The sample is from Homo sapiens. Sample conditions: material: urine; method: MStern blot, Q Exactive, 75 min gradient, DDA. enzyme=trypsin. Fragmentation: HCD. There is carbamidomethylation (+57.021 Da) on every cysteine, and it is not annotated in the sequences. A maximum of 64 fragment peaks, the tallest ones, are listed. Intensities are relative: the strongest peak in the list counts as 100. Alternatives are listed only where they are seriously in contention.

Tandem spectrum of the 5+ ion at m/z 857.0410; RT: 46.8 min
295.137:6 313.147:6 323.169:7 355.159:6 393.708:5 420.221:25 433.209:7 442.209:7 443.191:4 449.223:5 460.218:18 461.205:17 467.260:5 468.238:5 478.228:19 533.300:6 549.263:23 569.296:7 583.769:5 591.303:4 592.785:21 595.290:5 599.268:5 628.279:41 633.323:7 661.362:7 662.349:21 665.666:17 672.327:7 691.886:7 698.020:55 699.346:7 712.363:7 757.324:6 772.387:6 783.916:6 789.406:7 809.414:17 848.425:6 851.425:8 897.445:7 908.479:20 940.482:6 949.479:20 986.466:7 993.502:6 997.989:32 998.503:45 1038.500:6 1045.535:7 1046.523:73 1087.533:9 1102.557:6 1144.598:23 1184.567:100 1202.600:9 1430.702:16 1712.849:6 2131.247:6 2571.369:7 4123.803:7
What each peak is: y10 at 1184.567, y18(2+) at 1046.523, y18(3+) at 698.020, y5 at 628.279, y17(2+) at 997.989, int. PPPQ at 420.221, int. PPPQE at 549.263, y10(2+) at 592.785, int. PPPQEI at 662.349, y16(2+) at 949.479, b4 at 478.228, b4-H2O at 460.218, b4-NH3 at 461.205, y17(3+) at 665.666, y12 at 1430.702, y9 at 1087.533, y21(2+) at 1202.600, int. PPQEIF at 712.363, b8 at 897.445, int. PPQ at 323.169, y8 at 986.466, y16(3+) at 633.323, int. PPPQLQ at 661.362, b6 at 672.327, int. PQE at 355.159, b9-NH3 at 993.502, int. QPS-H2O at 295.137, y16-H2O(2+) at 940.482, y6 at 757.324, y13(2+) at 772.387, int. QPS at 313.147, int. PQLQ at 467.260
Possible peptides:
  QTFTPPPQLQQQQVKQPSQPPPQEIFVPTTKEPCHSK (90%)
Mods: only the fixed ones | Monoisotopic mass: 4280.1688 Da | Intensity explained: 70% | Bonds covered: 14 of 36 | From protein: Small proline-rich protein 3 (SPRR3, Q9UBC9) | Position in protein: 8-44 | Neutral mass: 4280.169 Da | Residues the ladder does not order: Q1-T4, P7-Q8, L9-Q16, P17-Q19, P22-E24, F26-V27, T30-K31, P33-K37